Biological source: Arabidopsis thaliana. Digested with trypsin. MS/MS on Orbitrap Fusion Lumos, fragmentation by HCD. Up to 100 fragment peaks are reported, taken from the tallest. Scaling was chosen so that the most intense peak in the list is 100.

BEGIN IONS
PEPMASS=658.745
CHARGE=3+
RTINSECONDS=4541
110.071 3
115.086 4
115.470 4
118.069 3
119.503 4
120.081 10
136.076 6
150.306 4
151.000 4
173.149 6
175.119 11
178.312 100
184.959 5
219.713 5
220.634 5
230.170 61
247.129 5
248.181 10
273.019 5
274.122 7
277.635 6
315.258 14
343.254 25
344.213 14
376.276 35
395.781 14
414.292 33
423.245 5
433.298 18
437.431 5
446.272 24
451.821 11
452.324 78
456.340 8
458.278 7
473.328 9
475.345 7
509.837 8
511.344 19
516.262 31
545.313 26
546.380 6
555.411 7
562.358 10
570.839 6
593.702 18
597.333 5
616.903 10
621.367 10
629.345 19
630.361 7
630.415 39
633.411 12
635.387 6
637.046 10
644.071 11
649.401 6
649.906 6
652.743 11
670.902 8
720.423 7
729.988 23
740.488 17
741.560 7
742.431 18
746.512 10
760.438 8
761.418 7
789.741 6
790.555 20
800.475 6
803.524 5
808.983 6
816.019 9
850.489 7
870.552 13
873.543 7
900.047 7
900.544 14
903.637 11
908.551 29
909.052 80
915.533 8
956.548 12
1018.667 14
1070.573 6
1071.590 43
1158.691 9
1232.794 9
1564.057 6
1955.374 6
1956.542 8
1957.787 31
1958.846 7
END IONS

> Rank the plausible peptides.
(tmt)-NGDIITIDIGK(tmt)K(tmt)
Probability: 99%

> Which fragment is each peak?
intact tag 230.170, b1 344.213, y1 376.276, y3++ 395.781, y4++ 452.324, y5++ 509.837, b3 516.262, y7++ 616.903, b4 629.345, prec-H2O+++ 652.743, y9++ 729.988, b5 742.431, y3 790.555, y4 903.637, y5 1018.667, b8 1071.590, y7 1232.794

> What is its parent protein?
Dihydroxy-acid dehydratase, chloroplastic (DHAD, Q9LIR4), residues 549 to 560 (not unique: other genes encoding it, 1).